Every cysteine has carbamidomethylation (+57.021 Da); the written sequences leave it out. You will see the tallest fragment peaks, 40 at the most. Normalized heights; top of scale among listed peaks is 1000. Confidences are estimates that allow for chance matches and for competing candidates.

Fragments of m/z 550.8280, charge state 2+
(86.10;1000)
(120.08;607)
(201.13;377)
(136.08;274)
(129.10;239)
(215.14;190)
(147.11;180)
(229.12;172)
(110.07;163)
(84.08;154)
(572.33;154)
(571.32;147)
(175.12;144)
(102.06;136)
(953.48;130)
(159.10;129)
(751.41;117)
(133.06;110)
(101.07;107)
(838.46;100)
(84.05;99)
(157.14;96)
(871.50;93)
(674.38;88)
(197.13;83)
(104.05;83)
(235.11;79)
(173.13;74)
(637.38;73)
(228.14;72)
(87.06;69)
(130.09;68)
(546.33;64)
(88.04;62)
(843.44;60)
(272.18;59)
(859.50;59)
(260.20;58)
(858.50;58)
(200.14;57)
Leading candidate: EIAIQAAIGSK, probability 0.65
Precursor neutral mass: 1099.641 Da
Annotated peaks:
(86.10;1000) <immonium L/I>
(120.08;607) <n/a>
(201.13;377) <n/a>
(136.08;274) <n/a>
(129.10;239) <y1-H2O>
(215.14;190) <a2>
(147.11;180) <y1>
(229.12;172) <n/a>
(110.07;163) <n/a>
(84.08;154) <immonium K-NH3>
(572.33;154) <n/a>
(571.32;147) <n/a>
(175.12;144) <n/a>
(102.06;136) <a1>
(953.48;130) <n/a>
(159.10;129) <n/a>
(751.41;117) <n/a>
(133.06;110) <n/a>
(101.07;107) <immonium Q>
(838.46;100) <n/a>
(84.05;99) <immonium E-H2O>
(157.14;96) <n/a>
(871.50;93) <n/a>
(674.38;88) <y7>
(197.13;83) <n/a>
(104.05;83) <n/a>
(235.11;79) <n/a>
(173.13;74) <n/a>
(637.38;73) <n/a>
(228.14;72) <n/a>
(87.06;69) <n/a>
(130.09;68) <y1-NH3>
(546.33;64) <y6>
(88.04;62) <n/a>
(843.44;60) <n/a>
(272.18;59) <n/a>
(859.50;59) <y9+i>
(260.20;58) <n/a>
(858.50;58) <y9>
(200.14;57) <n/a>

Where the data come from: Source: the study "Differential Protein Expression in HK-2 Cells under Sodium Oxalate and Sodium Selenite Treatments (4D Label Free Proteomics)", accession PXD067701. organism=Homo sapiens. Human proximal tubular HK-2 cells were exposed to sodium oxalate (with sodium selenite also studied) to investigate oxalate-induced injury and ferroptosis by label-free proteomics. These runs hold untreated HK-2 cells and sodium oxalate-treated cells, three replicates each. Recorded for this sample: strain: HK-2; material: cells. The protease here was trypsin. Precursors were fragmented using HCD; instrument: Q Exactive.